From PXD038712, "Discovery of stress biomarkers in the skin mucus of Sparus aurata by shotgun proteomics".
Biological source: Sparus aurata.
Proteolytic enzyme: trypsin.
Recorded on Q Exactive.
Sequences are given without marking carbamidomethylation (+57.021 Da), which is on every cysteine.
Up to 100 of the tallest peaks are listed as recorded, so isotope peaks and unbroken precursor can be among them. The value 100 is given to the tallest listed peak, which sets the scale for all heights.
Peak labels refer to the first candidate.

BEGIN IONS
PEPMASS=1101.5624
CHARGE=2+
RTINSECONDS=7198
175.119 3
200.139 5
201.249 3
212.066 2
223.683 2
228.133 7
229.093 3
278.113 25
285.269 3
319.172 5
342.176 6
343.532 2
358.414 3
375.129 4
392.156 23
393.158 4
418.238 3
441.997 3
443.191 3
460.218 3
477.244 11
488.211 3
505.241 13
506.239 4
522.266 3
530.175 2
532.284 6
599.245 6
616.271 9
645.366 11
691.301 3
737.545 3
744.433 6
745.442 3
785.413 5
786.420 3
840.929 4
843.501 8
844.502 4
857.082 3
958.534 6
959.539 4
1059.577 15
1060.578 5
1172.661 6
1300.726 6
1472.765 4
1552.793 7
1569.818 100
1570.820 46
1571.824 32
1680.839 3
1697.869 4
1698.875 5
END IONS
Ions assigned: 1569.818 y15+, 1570.820 y15+ M+1, 1571.824 y15+ M+2, 278.113 b2+, 392.156 b3+, 1059.577 y10+, 505.241 b4+, 645.366 y6+, 477.244 a4+, 616.271 b5-NH3+, 843.501 y8+, 1552.793 y15-NH3+, 228.133 NL internal, 744.433 y7+, 532.284 y5+, 1172.661 y11+, 342.176 NNL internal, 1300.726 y12+, 958.534 y9+, 785.413 y15++, 1698.875 y16+ M+1, 200.139 NL-CO internal, 1060.578 y10+ M+1, 319.172 y3+, 375.129 b3-NH3+, 840.929 y16-NH3++, 1472.765 y14+, 393.158 b3+ M+1, 959.539 y9+ M+1, 844.502 y8+ M+1, 506.239 b4+ M+1, 1697.869 y16+, 418.238 y4+, 1680.839 y16-NH3+, 745.442 y7+ M+1, 229.093 NN internal, 175.119 y1+, 488.211 b4-NH3+
Interpretation: YNNLQPGDQLTDVVLNVSGR
Match probability: 0.99
Not ruled out: nothing close
PTMs: none
Precursor mass error: +1.2 ppm
Share of listed intensity explained: 90%
Bond coverage: 16 of 19
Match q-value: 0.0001
Species: Sparus aurata